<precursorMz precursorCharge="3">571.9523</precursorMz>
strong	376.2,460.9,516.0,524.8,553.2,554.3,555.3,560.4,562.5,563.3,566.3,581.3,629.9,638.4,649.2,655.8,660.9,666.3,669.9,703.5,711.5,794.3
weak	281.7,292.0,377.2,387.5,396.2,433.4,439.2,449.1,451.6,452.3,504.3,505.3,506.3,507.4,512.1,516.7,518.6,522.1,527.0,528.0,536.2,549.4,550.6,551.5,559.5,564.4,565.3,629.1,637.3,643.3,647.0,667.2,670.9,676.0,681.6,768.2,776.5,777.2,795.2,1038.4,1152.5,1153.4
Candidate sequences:
- SGFFNLQEDNWK[+229.1629] (prob. 0.99)
Modifications: a TMT 6/10/11-plex tag on K12 | Formula: C76[13C]4H113N18[15N]O23 | Calculated mass: 1712.8361 Da | Cleavages seen: 9 of 11 | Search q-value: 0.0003 | Protein: Laminin subunit alpha-2 (LAMA2, P24043) | Residues: 502-513
Ions assigned:
precursor-H2O 3+: 566.3
y1: 376.2
b11 2+: 669.9
y2: 562.5
y6 2+: 524.8
y5 2+: 460.9
y8 2+: 638.4
b11-H2O 2+: 660.9
b6: 666.3
b7: 794.3
y7 2+: 581.3
b5: 553.2
y2 2+: 281.7
b10: 1152.5
y1 isotope: 377.2
b4: 439.2
y4 2+: 396.2
b3: 292.0
b7 isotope: 795.2
b9: 1038.4
b6 isotope: 667.2
b5-NH3: 536.2
b10 isotope: 1153.4

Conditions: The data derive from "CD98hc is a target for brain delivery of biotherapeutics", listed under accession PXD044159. The analysed material came from Homo sapiens. The enzyme used for digestion was trypsin. Instrument = Orbitrap Fusion; fragmentation = CID. Fragment masses are of low resolution, good to about 0.5 m/z.